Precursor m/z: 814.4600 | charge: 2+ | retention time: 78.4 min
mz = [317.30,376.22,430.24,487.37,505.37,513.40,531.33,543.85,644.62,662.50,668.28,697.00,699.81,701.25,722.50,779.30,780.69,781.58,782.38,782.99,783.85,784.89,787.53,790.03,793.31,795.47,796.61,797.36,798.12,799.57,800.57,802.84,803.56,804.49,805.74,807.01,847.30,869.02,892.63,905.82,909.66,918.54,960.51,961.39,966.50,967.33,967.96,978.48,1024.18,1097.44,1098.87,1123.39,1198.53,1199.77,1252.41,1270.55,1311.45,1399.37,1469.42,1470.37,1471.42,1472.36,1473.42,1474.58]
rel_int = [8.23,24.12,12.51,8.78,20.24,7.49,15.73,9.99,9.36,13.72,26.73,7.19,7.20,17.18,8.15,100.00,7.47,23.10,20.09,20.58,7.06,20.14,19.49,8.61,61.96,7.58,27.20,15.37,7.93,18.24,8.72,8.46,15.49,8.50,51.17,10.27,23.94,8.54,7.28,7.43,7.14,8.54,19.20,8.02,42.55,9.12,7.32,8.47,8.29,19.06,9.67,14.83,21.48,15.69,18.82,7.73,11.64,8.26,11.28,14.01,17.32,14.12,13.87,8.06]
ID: [TMT6plex]-SLTMGQLYEK[TMT6plex]
Confidence: firm
Not ruled out: -
Molecular formula: C67[13C]8H124N14[15N]2O21S
Calculated mass: 1626.9057 Da
Intensity explained: 41%
Bonds covered: 9 of 9
Organism: Homo sapiens
Precursor neutral mass: 1626.905 Da
Stretches of unproven order: none
Fragment assignments: 805.74 is parent-H2O++, 966.50 is y6, 668.28 is y3, 376.22 is y1, 847.30 is b6, 781.58 is y4, 1198.53 is y8, 505.37 is y2, 960.51 is b7, 1097.44 is y7, 1252.41 is b9, 701.25 is b5-H2O, 531.33 is b3, 1123.39 is b8, 662.50 is b4, 430.24 is b2, 1311.45 is y9, 967.33 is y6 M+1, 317.30 is b1, 961.39 is b7 M+1, 513.40 is b3-H2O, 892.63 is y5-NH3, 909.66 is y5

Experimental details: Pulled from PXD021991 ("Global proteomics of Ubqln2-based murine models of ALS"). Species in the dataset: Homo sapiens and Mus musculus. The study asks how loss or mutation of the proteasome shuttle UBQLN2, linked to familial ALS/FTD, changes the proteome of mouse neural tissue. This dataset is one TMT10-plex of hippocampus from Ubqln2 knockout and wild-type littermate male mice. It was split into 12 high-pH reversed-phase fractions, each analysed by SPS-MS3. Recorded for this sample: material: hippocampus; tmt channels: Ubqln2 knockout and wild type littermates mixed; method: TMT10-plex SPS-MS3, Orbitrap Fusion; fraction: 2. The peptides come from proteins digested with trypsin. Fragmentation was carried out by CID. Fragment m/z values are accurate only to about 0.5.